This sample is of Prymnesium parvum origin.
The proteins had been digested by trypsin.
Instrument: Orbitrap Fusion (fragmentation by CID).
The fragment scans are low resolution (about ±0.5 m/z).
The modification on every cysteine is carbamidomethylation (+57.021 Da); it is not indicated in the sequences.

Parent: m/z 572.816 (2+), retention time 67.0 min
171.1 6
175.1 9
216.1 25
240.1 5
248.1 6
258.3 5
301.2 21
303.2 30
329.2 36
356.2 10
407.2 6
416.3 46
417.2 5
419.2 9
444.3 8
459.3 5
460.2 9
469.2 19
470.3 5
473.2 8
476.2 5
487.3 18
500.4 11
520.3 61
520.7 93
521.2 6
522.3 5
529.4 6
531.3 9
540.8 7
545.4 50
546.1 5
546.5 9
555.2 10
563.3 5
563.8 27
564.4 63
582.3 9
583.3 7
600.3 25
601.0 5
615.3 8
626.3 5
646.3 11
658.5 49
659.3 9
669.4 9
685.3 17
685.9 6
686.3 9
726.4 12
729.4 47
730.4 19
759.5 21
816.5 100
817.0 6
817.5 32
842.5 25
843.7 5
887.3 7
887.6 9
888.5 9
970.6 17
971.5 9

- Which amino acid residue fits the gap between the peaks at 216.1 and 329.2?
  The observed gap, 113.1, agrees with the residue mass of leucine or isoleucine (L/I), 113.1.

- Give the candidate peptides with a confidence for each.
  1. SGAISALELQR (prob. 0.99)

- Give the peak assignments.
  175.1 y1, 303.2 y2, 545.4 y4, 658.5 y5, 729.4 y6, 816.5 y7, 529.4 y10^2, 216.1 b3, 329.2 b4, 487.3 b6, 600.3 b7, 842.5 b9, 970.6 b10, 469.2 b6-H2O, 582.3 b7-H2O, 301.2 a4, 459.3 a6, 416.3 y3 or b5, 563.8 precursor-H2O^2, 659.3 y5 13C, 730.4 y6 13C, 971.5 b10 13C

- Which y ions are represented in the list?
  y1, y2, y4, y5, y6, y7 and y10.